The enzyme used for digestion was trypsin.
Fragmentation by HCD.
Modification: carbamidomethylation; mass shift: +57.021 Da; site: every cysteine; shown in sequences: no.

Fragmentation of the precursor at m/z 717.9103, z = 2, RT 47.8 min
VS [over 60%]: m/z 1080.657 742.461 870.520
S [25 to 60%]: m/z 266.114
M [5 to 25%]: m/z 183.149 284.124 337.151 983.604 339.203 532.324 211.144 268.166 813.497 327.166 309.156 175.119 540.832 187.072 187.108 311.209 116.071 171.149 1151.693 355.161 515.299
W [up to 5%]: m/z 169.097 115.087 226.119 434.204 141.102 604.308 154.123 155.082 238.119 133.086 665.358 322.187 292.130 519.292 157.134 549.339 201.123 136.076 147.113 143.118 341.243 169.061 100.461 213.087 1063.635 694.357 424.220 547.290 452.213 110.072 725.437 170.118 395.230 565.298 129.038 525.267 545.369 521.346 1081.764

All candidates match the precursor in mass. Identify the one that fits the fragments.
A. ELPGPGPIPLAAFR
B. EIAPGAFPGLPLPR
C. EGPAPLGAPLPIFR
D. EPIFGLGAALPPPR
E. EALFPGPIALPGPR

Choose C, EGPAPLGAPLPIFR.

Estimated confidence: very high, 99%
Labelled peaks: {"141.102": "internal-PA-28", "155.082": "internal-GP", "169.061": "b2-18", "169.097": "internal-PA", "175.119": "y1", "183.149": "internal-PL-28", "187.072": "b2", "211.144": "internal-PL", "226.119": "internal-GPA", "266.114": "b3-18", "268.166": "internal-PLG", "284.124": "b3", "322.187": "y2", "327.166": "a4", "337.151": "b4-18", "339.203": "internal-APLG", "355.161": "b4", "424.220": "a5", "434.204": "b5-18", "452.213": "b5", "515.299": "y4-17", "532.324": "y4", "540.832": "y10^2", "547.290": "b6-18", "549.339": "internal-PLGAPL", "565.298": "b6", "604.308": "b7-18", "725.437": "y6-17", "742.461": "y6", "813.497": "y7", "870.520": "y8", "983.604": "y9", "1063.635": "y10-17", "1080.657": "y10", "1151.693": "y11"}